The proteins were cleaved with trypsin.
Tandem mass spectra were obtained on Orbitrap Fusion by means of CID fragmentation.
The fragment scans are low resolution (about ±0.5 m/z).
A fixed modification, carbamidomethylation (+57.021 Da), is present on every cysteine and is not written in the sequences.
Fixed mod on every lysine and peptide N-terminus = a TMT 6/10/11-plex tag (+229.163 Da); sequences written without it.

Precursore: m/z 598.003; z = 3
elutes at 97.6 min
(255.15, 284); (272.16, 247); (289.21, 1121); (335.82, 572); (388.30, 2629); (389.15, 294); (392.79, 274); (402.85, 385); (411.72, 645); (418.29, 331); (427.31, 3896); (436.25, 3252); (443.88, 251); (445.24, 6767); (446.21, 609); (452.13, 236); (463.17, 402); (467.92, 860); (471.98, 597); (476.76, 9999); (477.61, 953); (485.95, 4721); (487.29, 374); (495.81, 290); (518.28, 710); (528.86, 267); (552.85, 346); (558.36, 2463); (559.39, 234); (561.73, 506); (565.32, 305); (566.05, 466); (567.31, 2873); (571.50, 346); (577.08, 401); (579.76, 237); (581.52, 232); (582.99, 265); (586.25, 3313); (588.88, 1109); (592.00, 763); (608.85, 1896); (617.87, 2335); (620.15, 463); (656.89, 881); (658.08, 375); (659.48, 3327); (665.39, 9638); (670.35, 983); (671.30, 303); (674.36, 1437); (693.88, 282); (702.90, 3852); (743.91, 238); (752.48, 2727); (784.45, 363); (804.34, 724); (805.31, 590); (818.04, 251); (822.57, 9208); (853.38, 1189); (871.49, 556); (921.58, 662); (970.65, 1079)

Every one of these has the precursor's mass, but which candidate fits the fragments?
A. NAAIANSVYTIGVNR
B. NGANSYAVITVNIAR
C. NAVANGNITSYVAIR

Which one? A, NAAIANSVYTIGVNR. Totals of matched b and y ions: 14 for A, 2 for B and 0 for C.

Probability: 99%
Ions assigned:
- y2, 289.21
- y3, 388.30
- y4, 445.24
- y5, 558.36
- y6, 659.48
- y7, 822.57
- y7^2, 411.72
- y8, 921.58
- b5, 670.35
- b6, 784.45
- b7, 871.49
- b7^2, 436.25
- b8, 970.65
- b8^2, 485.95
- b9^2, 567.31
- b10^2, 617.87
- b11^2, 674.36
- b12^2, 702.90
- b13^2, 752.48
- b8-H2O^2, 476.76
- b10-H2O^2, 608.85
- b11-H2O^2, 665.39
- y4-H2O or b7-H2O^2, 427.31
- y3 iso1, 389.15
- y4 iso1, 446.21
- y5 iso1, 559.39
- b5 iso1, 671.30